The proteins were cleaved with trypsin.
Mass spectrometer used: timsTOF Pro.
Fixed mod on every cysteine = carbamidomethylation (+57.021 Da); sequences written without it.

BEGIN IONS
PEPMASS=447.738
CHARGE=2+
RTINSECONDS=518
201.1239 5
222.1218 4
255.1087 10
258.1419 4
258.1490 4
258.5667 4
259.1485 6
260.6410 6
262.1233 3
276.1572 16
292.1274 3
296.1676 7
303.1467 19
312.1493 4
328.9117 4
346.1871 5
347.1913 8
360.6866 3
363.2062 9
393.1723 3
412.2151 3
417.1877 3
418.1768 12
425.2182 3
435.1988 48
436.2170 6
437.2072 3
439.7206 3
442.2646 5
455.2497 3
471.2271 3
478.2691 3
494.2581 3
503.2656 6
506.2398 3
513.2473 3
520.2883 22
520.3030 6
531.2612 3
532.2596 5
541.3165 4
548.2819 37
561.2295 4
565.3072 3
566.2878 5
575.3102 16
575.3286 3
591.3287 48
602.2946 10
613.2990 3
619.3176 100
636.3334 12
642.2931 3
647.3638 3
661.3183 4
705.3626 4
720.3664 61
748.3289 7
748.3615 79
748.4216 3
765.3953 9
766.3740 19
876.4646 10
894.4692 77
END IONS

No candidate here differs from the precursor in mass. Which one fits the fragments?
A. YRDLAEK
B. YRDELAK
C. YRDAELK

YRDLAEK, option A. b and y ions that find a matching peak: 7 for A, 3 for B and 4 for C.

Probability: 0.99
What each peak is: {"y2": 276.16, "y3": 347.19, "y5": 575.31, "b3": 435.20, "b4": 548.28, "b5": 619.32, "b6": 748.36, "y2-H2O": 258.14, "y4-H2O": 442.26, "b2-NH3": 303.15, "b3-H2O": 417.19, "b3-NH3": 418.18, "b4-NH3": 531.26, "b5-NH3": 602.29, "a4": 520.29, "a6": 720.37, "precursor": 894.47}